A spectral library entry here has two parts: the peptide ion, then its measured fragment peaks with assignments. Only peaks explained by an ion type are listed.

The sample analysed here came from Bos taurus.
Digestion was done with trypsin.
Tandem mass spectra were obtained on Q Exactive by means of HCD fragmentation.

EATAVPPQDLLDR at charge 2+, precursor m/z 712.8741
173.092,4 (a2)
175.119,3 (y1)
183.077,3 (b2-H2O)
201.088,2 (b2)
272.160,2 (internal TAV)
284.125,7 (b3-H2O)
302.135,4 (b3)
355.161,19 (b4-H2O)
373.172,14 (b4)
444.246,6 (a5)
454.231,6 (b5-H2O)
472.241,7 (b5)
477.257,28 (y8++)
516.315,3 (y4)
856.453,5 (y7)
935.501,2 (y8-H2O)
953.506,100 (y8)
1052.576,6 (y9)
1123.614,3 (y10)
How sure: 98%

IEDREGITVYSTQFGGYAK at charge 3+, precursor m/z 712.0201
147.113,50 (y1)
215.139,35 (a2)
243.134,65 (b2)
448.728,50 (b8-H2O++)
495.257,38 (y5)
642.326,95 (y6)
770.386,38 (y7)
813.410,38 (b7)
871.431,57 (y8)
896.454,95 (b8-H2O)
914.460,78 (b8)
958.467,100 (y9)
1013.528,98 (b9)
How sure: 99%

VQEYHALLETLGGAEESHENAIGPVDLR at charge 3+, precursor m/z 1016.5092
228.135,18 (b2)
288.203,100 (y2)
357.176,18 (b3)
599.350,13 (y5)
656.373,58 (y6)
728.336,34 (b6)
769.457,21 (y7)
840.496,12 (y8)
841.417,25 (b7)
847.407,11 (y16++)
875.921,25 (y17++)
954.524,44 (y9)
982.981,22 (b18++)
983.484,31 (y27+++)
1010.504,20 (p-H2O+++)
1047.504,31 (b19++)
1083.565,35 (b9)
1104.051,26 (y21++)
1140.037,18 (b21++)
1160.601,28 (y22++)
1196.123,32 (y23++)
1196.596,61 (b22++)
1220.640,9 (y11)
1264.645,24 (y24++)
1307.667,9 (y12)
1380.661,22 (b26++)
1411.702,14 (b13)
How sure: 99%

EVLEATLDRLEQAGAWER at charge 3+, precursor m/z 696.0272
159.091,14 (Imm-W)
175.119,20 (y1)
201.123,67 (a2)
211.109,14 (b2-H2O)
215.139,24 (internal TL)
229.118,52 (b2)
243.134,25 (internal LE)
324.192,26 (b3-H2O)
342.201,17 (b3)
665.833,16 (y11++)
689.335,19 (y6)
722.368,18 (y12++)
722.867,24 (y12++ M+1)
772.893,59 (y13++)
808.416,100 (y14++)
817.391,24 (y7)
864.431,17 (y15-NH3++)
872.941,75 (y15++)
929.477,91 (y16++)
How sure: 99%